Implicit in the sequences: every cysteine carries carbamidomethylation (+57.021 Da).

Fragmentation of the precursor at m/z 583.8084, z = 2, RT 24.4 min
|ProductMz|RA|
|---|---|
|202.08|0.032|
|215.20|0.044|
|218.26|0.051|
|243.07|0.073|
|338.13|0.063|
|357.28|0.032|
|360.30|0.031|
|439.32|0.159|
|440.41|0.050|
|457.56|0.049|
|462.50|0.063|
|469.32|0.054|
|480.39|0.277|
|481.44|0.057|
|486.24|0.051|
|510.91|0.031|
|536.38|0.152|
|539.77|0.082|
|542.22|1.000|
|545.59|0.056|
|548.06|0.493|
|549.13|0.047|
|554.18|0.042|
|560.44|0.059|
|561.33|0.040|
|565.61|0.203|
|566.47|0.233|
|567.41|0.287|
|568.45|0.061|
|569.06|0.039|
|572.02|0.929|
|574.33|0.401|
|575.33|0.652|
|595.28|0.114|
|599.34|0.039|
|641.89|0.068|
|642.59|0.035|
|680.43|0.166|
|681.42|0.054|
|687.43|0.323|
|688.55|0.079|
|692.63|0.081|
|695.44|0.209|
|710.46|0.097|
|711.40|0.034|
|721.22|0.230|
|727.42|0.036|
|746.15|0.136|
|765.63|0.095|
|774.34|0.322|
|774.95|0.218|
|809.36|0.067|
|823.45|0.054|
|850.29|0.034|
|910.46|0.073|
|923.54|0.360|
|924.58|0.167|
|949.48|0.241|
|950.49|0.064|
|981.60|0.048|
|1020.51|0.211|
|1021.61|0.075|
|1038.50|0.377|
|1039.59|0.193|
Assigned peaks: y2 = 218.26 | b5-H2O = 439.32 | b5-H2O isotope = 440.41 | y4 = 480.39 | y4 isotope = 481.44 | prec-H2O^2+ = 574.33 | y5 = 595.28 | b7 = 687.43 | b7 isotope = 688.55 | y6 = 710.46 | y6 isotope = 711.40 | y7 = 823.45 | b8 = 850.29 | y8 = 910.46 | b9 = 949.48 | b9 isotope = 950.49 | y9 = 981.60 | b10 = 1020.51 | b10 isotope = 1021.61 | y10 = 1038.50 | y10 isotope = 1039.59
Hits:
- KGASIDDYVAK - 99%
Elemental formula: C51H83N13O18
Theoretical neutral mass: 1165.5979 Da
Cleavages seen: 10 of 10
Organism: Verticillium longisporum

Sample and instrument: The specimen is from Verticillium longisporum. The sample: strain: Vl43; material: culture supernatant (exoproteome); medium: simulated xylem medium; time: 4 days in test medium after 4 days pre-culture. The enzyme used for digestion was trypsin. Fragmentation by CID; spectra measured on LTQ Orbitrap Velos. Fragments were measured at unit resolution, so match them within 0.5 m/z.